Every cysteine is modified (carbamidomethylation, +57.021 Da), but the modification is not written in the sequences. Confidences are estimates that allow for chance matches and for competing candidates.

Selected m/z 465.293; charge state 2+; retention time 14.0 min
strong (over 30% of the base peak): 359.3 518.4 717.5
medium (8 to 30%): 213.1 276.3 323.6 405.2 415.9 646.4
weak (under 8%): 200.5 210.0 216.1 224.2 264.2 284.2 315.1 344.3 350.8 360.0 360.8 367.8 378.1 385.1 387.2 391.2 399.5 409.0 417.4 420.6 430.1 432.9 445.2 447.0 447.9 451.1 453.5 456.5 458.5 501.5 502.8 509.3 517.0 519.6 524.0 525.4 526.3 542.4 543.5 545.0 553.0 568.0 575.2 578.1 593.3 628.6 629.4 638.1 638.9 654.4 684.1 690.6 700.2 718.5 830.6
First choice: VIAKLETR
How sure: 0.99
Modified residues: none | Backbone bonds with an ion: 6 of 7 | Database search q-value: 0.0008 | Protein: Paramyosin (unc-15, P10567) | Protein positions: 739-746 | Order taken from the database: T7-R8
Matched peaks:
213.1 b2
276.3 y2
284.2 b3
323.6 y5^2+
359.3 y6^2+
387.2 y3-H2O
405.2 y3
415.9 y7^2+
518.4 y4
519.6 y4 M+1
525.4 b5
629.4 y5-NH3
646.4 y5
654.4 b6
717.5 y6
718.5 y6 M+1
830.6 y7

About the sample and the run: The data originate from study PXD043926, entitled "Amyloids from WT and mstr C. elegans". The sample is from Caenorhabditis elegans. Recorded for this sample: strain: N2; genotype: wild type; material: whole worms; time: young adult; extract: amyloid enrichment (water-recovered, NaCl-precipitated insoluble fraction). The protease here was trypsin. Instrument used: Orbitrap Fusion Lumos. Fragmentation used: HCD. Fragment tolerance: 0.5 m/z.